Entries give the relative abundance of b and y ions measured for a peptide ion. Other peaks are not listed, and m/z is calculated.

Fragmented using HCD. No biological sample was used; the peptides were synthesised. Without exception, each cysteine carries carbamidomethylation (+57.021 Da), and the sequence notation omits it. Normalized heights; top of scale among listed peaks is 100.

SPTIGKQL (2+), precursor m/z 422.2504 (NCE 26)
132.102 33 y1
185.092 51 b2
260.160 15 y2
279.684 8 y5(2+)
286.140 25 b3
330.208 6 y6(2+)
356.703 5 b7(2+)
378.734 95 y7(2+)
388.255 8 y3
399.224 6 b4
445.277 100 y4
558.361 46 y5
584.340 10 b6
659.409 75 y6
712.399 12 b7
756.461 4 y7

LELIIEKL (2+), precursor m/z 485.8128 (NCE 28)
132.102 13 y1
243.134 100 b2
260.197 30 y2
356.218 33 b3
389.239 19 y3
469.302 18 b4
502.324 34 y4
615.408 35 y5
728.492 80 y6
839.524 6 b7
857.534 28 y7

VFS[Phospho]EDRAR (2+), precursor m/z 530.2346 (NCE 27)
175.119 46 y1
246.156 38 y2
247.144 34 b2
259.146 37 y4(2+)
323.667 92 y5(2+)
402.257 96 y3
407.166 100 y6(2+)
407.660 28 b6(2+)
414.142 9 b3
480.700 41 y7(2+)
517.284 30 y4
646.327 13 y5
658.212 20 b5
813.325 51 y6
885.350 10 b7

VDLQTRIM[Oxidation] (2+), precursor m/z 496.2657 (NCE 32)
166.053 12 y1
215.103 47 b2
279.137 7 y2
328.187 8 b3
389.218 3 y6(2+)
435.238 16 y3
536.286 100 y4
664.345 88 y5
777.429 62 y6
892.456 66 y7

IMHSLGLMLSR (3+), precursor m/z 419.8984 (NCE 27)
175.119 16 y1
188.121 3 y3(2+)
253.641 10 y4(2+)
262.151 39 y2
310.183 2 y5(2+)
320.168 1 b6(2+)
375.235 100 y3
382.191 7 b3
469.223 6 b4
506.276 81 y4
507.282 22 y9(2+)
572.802 3 y10(2+)
582.307 4 b5
619.360 4 y5
639.328 49 b6
676.381 8 y6
752.412 30 b7
789.465 2 y7
876.497 5 y8
883.453 5 b8

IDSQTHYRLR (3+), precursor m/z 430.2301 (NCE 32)
175.119 20 y1
229.118 6 b2
288.203 4 y2
372.717 5 y5(2+)
423.241 10 y6(2+)
487.270 8 y7(2+)
530.786 84 y8(2+)
588.299 100 y9(2+)
607.367 4 y4
1001.480 3 b8

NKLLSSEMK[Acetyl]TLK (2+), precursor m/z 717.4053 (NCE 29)
147.113 5 y1
243.145 37 b2
356.229 50 b3
469.313 27 b4
556.345 5 b5
660.384 13 y11(2+)
662.391 4 y5
878.465 20 y7
965.497 78 y8
1078.581 100 y9
1174.614 5 b10
1191.665 78 y10

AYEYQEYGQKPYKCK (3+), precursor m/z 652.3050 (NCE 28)
147.113 2 y1
235.108 42 b2
307.143 12 y2
348.181 1 y5(2+)
364.150 13 b3
412.228 1 y6(2+)
435.238 3 y3
504.768 6 y8(2+)
527.214 1 b4
586.300 13 y9(2+)
598.302 1 y4
650.821 15 y10(2+)
695.354 18 y5
714.851 19 y11(2+)
796.382 73 y12(2+)
823.449 4 y6
860.904 100 y13(2+)
942.435 8 y14(2+)
1008.530 6 y8
1171.593 5 y9
1300.635 4 y10